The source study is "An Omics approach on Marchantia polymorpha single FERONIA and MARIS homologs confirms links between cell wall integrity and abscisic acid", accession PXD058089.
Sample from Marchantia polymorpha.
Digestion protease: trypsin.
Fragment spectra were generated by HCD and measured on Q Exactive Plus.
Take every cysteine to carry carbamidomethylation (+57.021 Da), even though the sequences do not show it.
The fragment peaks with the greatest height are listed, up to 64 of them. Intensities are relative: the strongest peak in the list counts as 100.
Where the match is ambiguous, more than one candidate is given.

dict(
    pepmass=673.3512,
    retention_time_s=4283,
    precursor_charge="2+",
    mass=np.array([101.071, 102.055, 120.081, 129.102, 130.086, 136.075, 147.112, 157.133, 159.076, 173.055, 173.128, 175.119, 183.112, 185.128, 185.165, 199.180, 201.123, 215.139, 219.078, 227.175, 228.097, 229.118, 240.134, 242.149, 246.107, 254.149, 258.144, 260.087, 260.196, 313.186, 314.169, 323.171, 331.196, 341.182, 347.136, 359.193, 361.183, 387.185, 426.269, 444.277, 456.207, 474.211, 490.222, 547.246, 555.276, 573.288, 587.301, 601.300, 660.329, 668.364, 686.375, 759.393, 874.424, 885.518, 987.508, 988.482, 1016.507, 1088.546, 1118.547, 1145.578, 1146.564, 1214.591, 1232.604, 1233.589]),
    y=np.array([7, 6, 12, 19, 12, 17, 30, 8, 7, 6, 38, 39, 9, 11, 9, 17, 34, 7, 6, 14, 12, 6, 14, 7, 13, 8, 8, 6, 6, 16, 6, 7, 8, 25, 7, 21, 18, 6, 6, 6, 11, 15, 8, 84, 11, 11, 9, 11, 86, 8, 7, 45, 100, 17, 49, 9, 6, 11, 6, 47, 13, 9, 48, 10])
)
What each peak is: 175.119 = y1, 361.183 = y3, 490.222 = y4, 547.246 = y5, 660.329 = y6, 759.393 = y7, 874.424 = y8, 987.508 = y9, 1088.546 = y10, 1145.578 = y11, 573.288 = y11(2+), 1232.604 = y12, 201.123 = b2, 258.144 = b3, 359.193 = b4, 587.301 = b6, 686.375 = b7, 1214.591 = y12-H2O, 183.112 = b2-H2O, 240.134 = b3-H2O, 341.182 = b4-H2O, 668.364 = b7-H2O, 173.128 = a2, 331.196 = a4, 159.076 = int. GT, 215.139 = int. TL, 228.097 = int. SGT-H2O, 229.118 = int. LD, 246.107 = int. SGT, 387.185 = int. GTLD, 102.055 = E immonium
Proposed peptide: ISGTLDVIGEADR
P(correct): 0.99
Molecular formula: C56H96N16O22
Calculated mass: 1344.6885 Da
Share of listed intensity explained: 69%
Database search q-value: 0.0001
Neutral mass: 1344.688 Da
Order not shown by the fragments: A11-D12